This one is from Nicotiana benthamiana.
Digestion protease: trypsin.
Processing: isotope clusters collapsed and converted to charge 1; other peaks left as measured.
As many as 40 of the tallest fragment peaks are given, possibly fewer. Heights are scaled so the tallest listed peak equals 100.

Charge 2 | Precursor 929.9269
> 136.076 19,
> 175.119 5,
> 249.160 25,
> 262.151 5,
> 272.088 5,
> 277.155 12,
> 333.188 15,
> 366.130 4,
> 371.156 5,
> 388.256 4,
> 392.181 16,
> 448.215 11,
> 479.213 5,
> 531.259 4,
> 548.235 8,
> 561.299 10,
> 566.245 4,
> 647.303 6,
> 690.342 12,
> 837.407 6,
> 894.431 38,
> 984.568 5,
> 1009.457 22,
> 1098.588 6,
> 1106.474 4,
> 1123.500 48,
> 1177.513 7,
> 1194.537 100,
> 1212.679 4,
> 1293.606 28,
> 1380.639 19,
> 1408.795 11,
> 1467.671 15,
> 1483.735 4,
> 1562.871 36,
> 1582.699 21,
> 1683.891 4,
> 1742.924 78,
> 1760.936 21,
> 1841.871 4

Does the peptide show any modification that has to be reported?
Nope.

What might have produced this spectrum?
LYDSSVANDGFELDASR
ID confidence: 0.99
Runners-up: n/a

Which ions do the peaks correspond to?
{"175.119": "y1+", "262.151": "y2+", "333.188": "y3+", "448.215": "y4+", "561.299": "y5+", "690.342": "y6+", "837.407": "y7+", "894.431": "y8+", "1009.457": "y9+", "1123.500": "y10+", "1194.537": "y11+", "1293.606": "y12+", "647.303": "y12++", "1380.639": "y13+", "1467.671": "y14+", "1582.699": "y15+", "277.155": "b2+", "392.181": "b3+", "479.213": "b4+", "566.245": "b5+", "1106.474": "y10-NH3+", "1177.513": "y11-NH3+", "548.235": "b5-H2O+", "249.160": "a2+", "366.130": "internal YDS", "136.076": "imm Y"}

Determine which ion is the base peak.
Ion y11+ is the peak at m/z 1194.537: the last 11 residues (ANDGFELDASR), charge 1+.

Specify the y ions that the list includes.
y1, y2, y3, y4, y5, y6, y7, y8, y9, y10, y11, y12, y13, y14 and y15.

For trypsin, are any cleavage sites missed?
Count: 0.